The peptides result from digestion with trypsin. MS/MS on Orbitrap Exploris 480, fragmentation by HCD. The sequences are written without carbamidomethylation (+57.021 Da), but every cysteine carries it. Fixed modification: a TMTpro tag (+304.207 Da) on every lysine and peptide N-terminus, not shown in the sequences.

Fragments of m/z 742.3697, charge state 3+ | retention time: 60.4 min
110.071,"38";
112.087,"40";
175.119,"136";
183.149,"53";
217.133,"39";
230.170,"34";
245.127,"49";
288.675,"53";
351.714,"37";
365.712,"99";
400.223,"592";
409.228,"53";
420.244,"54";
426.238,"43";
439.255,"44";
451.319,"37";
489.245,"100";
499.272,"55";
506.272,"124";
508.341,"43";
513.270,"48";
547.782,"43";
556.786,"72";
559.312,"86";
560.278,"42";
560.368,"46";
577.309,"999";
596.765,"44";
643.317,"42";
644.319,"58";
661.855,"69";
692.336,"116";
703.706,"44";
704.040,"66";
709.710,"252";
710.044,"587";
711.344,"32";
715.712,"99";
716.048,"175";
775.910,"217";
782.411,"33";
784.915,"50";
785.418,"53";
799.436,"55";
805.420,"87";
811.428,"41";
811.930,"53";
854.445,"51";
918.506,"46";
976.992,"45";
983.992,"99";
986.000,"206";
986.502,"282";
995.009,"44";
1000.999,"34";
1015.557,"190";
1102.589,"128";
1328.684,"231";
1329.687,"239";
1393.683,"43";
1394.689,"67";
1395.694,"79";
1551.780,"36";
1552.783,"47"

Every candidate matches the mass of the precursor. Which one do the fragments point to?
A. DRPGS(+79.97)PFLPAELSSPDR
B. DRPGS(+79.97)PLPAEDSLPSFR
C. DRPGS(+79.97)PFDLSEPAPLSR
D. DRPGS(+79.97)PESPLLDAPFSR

Option D.

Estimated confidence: 99%
Ions assigned:
- y1, 175.12
- y4, 506.27
- y5, 577.31
- y6, 692.34
- y7, 805.42
- y8, 918.51
- y9, 1015.56
- y10, 1102.59
- y12, 1328.68
- b1, 420.24
- b2^2, 288.68
- b4^2, 365.71
- y2-NH3, 245.13
- y4-NH3, 489.25
- y5-NH3, 560.28
- y9-H2O^2, 499.27
- y15-H3PO4, 1551.78
- y16-H3PO4^2, 854.45
- b2-NH3, 559.31
- b5-H3PO4, 799.44
- b5-H3PO4^2, 400.22
- b7-H3PO4^2, 513.27
- b8-H3PO4^2, 556.79
- b8-H2O^2, 596.77
- b10-H3PO4^2, 661.86
- b12-H3PO4^2, 775.91
- b13-H3PO4^2, 811.43
- prec-H3PO4^3, 709.71
- internal PLLD, 439.26
- imm(R-NH3), 112.09
- prec-H3PO4^3 isotope, 710.04
- b13-H3PO4^2 isotope, 811.93
- y12 isotope, 1329.69
- y15-H3PO4 isotope, 1552.78